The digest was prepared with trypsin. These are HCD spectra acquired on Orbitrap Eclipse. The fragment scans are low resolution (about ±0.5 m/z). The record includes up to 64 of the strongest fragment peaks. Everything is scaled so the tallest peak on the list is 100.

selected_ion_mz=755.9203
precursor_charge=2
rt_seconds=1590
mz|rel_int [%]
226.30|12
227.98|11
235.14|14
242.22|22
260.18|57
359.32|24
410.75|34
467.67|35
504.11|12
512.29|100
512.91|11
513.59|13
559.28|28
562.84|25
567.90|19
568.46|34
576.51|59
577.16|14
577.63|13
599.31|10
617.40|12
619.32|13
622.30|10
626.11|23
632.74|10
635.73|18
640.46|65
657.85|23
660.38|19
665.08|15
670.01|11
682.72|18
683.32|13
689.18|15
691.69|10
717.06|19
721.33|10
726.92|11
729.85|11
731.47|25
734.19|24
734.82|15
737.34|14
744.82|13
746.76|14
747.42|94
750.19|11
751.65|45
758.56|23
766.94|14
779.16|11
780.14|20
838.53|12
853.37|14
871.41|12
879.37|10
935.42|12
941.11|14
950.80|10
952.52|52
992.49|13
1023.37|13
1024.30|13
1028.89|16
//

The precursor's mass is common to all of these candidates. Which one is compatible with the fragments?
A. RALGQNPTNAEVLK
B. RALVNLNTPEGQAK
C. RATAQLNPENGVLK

The answer is A. Count of matched b and y ions: 14 for A, 2 for B and 6 for C.

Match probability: 99%
Peak annotations:
y2-H2O	242.22
y2	260.18
y3	359.32
b10 2+	512.29
y5	559.28
b6-H2O	622.30
b6	640.46
b7	737.34
b8	838.53
y8	871.41
b9	952.52